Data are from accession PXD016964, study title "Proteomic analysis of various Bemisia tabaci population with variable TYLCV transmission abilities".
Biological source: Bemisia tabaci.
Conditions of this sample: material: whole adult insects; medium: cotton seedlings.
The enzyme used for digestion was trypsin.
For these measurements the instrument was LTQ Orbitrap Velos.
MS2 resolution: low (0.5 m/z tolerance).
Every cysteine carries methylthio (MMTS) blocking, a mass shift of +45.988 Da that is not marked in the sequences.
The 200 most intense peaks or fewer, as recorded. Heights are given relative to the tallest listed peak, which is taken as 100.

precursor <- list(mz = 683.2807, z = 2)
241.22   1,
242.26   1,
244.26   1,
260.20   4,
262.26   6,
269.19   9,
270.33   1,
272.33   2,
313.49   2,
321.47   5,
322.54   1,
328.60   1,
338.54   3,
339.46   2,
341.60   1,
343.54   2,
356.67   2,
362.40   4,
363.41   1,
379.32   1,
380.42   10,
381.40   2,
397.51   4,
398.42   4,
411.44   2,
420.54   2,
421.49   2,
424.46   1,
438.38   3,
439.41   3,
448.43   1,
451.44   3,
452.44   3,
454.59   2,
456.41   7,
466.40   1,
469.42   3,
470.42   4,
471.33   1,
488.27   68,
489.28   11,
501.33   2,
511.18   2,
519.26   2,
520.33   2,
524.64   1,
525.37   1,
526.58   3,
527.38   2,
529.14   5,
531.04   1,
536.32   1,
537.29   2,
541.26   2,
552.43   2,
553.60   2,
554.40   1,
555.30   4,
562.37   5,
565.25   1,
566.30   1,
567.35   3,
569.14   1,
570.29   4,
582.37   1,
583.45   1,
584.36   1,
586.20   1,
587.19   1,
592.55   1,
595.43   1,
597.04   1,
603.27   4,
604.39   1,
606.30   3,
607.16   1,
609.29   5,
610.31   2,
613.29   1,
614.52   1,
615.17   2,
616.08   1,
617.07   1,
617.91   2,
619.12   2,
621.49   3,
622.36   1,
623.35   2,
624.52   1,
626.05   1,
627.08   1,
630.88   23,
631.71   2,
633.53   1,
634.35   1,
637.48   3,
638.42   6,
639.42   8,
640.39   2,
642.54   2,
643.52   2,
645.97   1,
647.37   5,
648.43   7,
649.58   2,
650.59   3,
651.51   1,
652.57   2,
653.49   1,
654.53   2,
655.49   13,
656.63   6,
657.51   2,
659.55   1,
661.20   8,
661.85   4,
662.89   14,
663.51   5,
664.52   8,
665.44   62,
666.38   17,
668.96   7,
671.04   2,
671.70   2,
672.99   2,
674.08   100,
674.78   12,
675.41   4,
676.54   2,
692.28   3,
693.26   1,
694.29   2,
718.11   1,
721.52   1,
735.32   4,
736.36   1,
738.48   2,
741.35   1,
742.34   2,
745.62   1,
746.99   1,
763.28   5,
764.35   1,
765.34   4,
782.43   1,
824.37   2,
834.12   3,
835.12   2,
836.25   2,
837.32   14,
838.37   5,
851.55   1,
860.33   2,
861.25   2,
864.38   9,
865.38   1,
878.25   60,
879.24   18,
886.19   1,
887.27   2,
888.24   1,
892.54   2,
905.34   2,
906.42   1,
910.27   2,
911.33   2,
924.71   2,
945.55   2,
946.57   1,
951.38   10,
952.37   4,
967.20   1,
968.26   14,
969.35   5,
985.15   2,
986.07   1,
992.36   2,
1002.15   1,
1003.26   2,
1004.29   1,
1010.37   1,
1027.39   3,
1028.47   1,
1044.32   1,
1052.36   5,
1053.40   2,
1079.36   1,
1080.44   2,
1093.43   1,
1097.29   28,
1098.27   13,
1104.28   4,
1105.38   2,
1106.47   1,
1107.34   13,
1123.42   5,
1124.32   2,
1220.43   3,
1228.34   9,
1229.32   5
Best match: HMEMYADPESR (99%)
Modifications: none | Share of listed intensity explained: 33% | Bond coverage: 8 of 10 | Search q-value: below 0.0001 | Observed mass: 1364.547 Da | Residues the ladder does not order: P8-E9, S10-R11
Assigned peaks: 262.26 y2, 488.27 y4, 603.27 y5, 837.32 y7, 968.26 y8, 1097.29 y9, 1228.34 y10, 269.19 b2, 529.14 b4, 692.28 b5, 763.28 b6, 878.25 b7, 1104.28 b9, 951.38 y8-17, 860.33 b7-18, 489.28 y4 iso1, 604.39 y5 iso1, 693.26 b5 iso1, 764.35 b6 iso1, 838.37 y7 iso1, 879.24 b7 iso1, 952.37 y8-17 iso1, 969.35 y8 iso1, 1098.27 y9 iso1, 1105.38 b9 iso1, 1229.32 y10 iso1